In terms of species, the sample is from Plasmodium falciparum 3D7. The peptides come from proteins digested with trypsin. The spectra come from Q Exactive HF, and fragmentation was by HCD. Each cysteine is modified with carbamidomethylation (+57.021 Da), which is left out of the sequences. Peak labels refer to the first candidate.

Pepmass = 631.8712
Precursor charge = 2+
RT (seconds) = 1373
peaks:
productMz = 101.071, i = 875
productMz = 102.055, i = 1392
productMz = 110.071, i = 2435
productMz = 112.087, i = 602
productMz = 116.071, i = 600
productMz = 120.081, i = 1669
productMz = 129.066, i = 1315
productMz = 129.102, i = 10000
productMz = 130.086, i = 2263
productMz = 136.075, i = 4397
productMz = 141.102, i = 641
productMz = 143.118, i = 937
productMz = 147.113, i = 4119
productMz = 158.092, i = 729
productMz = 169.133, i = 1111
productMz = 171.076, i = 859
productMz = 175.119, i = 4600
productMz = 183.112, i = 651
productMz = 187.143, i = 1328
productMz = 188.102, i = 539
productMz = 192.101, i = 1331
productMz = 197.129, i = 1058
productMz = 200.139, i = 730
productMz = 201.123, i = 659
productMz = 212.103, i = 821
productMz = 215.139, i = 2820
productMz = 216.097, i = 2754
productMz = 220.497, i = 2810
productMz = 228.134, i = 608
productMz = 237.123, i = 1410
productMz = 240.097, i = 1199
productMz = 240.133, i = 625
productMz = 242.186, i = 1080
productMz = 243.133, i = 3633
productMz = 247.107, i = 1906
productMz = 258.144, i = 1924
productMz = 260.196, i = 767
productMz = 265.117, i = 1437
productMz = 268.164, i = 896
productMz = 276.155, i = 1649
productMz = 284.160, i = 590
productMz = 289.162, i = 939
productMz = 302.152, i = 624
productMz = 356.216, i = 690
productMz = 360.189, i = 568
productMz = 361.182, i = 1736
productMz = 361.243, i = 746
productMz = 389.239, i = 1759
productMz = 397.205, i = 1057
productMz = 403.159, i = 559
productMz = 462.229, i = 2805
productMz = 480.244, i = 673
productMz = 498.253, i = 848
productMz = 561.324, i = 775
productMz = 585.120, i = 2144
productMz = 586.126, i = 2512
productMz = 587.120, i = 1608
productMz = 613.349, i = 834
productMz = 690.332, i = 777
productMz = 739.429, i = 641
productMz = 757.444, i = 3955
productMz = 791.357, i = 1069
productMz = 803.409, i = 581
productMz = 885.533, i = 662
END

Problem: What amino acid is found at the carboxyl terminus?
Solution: K, that is, lysine.

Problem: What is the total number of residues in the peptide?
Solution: Residue count: 11.

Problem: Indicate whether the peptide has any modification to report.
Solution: No modifications to list.

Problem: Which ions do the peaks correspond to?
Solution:
m/z 102.055: Imm-E
m/z 129.102: y1-H2O
m/z 130.086: y1-NH3
m/z 136.075: Imm-Y
m/z 147.113: y1
m/z 237.123: a2
m/z 242.186: y2-H2O
m/z 247.107: b2-H2O
m/z 260.196: y2
m/z 265.117: b2
m/z 268.164: int(PVA)
m/z 360.189: b3-H2O
m/z 361.243: y3
m/z 397.205: int(PVAE)
m/z 498.253: int(PVAET)
m/z 561.324: y5
m/z 739.429: y7-H2O
m/z 757.444: y7
m/z 885.533: y8

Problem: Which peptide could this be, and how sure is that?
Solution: YTLKPVAETLK
Confidence in the match: near certain, 99%

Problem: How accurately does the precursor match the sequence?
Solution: Calculated m/z: 631.8714; error: -0.3 ppm.

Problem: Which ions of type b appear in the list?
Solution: b2.

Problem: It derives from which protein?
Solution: Phosphoglycerate kinase (PGK, P27362), residues 75 to 85.